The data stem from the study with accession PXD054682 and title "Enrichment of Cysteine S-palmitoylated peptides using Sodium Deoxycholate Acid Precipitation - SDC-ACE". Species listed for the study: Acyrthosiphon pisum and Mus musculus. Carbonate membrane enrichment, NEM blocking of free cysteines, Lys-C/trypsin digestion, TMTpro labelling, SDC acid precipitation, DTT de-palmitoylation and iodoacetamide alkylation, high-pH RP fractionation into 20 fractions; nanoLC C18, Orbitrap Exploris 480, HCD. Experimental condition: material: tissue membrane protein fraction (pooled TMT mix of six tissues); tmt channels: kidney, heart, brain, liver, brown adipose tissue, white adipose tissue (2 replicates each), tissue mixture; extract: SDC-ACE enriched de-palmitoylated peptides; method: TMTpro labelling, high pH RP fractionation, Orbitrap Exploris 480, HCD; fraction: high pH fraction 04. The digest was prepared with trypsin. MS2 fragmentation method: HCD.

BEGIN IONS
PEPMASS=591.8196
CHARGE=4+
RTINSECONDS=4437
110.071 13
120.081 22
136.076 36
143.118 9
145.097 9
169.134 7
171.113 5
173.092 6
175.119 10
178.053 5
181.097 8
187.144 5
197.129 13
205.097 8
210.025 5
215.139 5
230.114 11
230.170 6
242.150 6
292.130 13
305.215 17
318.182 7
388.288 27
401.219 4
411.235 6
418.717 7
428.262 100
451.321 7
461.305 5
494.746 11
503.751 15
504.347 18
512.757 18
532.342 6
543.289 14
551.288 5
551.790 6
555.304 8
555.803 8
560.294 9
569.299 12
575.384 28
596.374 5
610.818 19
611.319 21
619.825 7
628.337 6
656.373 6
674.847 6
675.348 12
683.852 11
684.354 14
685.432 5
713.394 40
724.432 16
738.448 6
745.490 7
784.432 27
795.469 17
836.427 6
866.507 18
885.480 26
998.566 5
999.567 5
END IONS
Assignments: 175.119 -> y_1, 428.262 -> y_4, 543.289 -> y_5, 656.373 -> y_6, 713.394 -> y_7, 784.432 -> y_8, 885.480 -> y_9, 998.566 -> y_10, 504.347 -> b_2, 836.427 -> b_5, 418.717 -> b_5²⁺, 512.757 -> b_7²⁺, 569.299 -> b_8²⁺, 619.825 -> b_9²⁺, 683.852 -> b_10²⁺, 411.235 -> y_4-NH3, 555.304 -> y_11-NH3²⁺, 503.751 -> b_7-H2O²⁺, 560.294 -> b_8-H2O²⁺, 610.818 -> b_9-H2O²⁺, 674.847 -> b_10-H2O²⁺, 143.118 -> internal GL-CO, 145.097 -> internal TA-CO, 169.134 -> internal PV-CO, 171.113 -> internal GL, 173.092 -> internal TA, 187.144 -> internal TL-CO, 197.129 -> internal PV, 215.139 -> internal TL, 230.114 -> internal TQ, 242.150 -> internal QI, 305.215 -> whole tag, 555.803 -> y_11-NH3²⁺ 13C, 611.319 -> b_9-H2O²⁺ 13C, 684.354 -> b_10²⁺ 13C, 999.567 -> y_10 13C
Candidate: K(tmtpro)AC(cam)GDSTLTQITAGLDPVGR (fair); or (tmtpro)-KAC(cam)GDSTLTQITAGLDPVGR (speculative)
Protein match: Guanine nucleotide-binding protein G(I)/G(S)/G(T) subunit beta-2 (Gnb2, P62880) | Precursor neutral mass: 2363.249 Da